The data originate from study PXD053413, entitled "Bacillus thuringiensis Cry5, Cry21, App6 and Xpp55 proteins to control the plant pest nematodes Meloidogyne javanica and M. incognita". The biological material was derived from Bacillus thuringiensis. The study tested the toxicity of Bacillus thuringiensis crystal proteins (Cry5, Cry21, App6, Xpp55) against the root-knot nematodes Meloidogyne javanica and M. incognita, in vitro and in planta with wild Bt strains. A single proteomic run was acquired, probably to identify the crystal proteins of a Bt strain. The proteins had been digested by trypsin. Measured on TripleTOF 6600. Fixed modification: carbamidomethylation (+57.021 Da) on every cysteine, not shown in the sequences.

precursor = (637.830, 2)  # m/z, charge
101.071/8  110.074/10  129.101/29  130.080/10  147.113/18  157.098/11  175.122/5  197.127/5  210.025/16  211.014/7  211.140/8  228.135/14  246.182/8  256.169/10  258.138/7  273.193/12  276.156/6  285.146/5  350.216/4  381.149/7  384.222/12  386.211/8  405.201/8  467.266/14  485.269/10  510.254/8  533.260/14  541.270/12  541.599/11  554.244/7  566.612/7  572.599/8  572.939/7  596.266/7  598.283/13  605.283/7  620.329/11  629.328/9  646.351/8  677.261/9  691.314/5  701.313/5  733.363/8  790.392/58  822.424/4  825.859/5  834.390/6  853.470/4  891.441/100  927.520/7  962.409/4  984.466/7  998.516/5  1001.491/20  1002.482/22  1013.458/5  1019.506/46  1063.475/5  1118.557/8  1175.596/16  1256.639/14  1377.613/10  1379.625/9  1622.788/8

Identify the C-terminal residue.
Lysine, symbol K.

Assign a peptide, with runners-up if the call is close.
VGVQTGSIQEEK (prob. 0.99)

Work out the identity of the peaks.
  101.071 imm. Q
  129.101 a(2)
  147.113 y(1)
  157.098 b(2)
  228.135 int(VQ)
  256.169 b(3)
  276.156 y(2)
  384.222 b(4)
  405.201 y(3)
  467.266 b(5)-18
  485.269 b(5)
  510.254 y(9)^2+
  533.260 y(4)
  629.328 b(7)
  646.351 y(5)
  733.363 y(6)
  790.392 y(7)
  891.441 y(8)
  1001.491 y(9)-18
  1002.482 y(9)-17
  1019.506 y(9)
  1118.557 y(10)
  1175.596 y(11)

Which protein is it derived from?
Transporter substrate-binding domain-containing protein (FME64_20545, A0AAW4HUF9), residues 148 to 159 (shared; other genes: 10).

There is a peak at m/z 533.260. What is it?
m/z 533.260 corresponds to y(4), i.e. the last 4 residues (QEEK), charge 1+.

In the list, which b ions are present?
b2, b3, b4, b5 and b7.

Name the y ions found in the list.
y1, y2, y3, y4, y5, y6, y7, y8, y9, y10 and y11.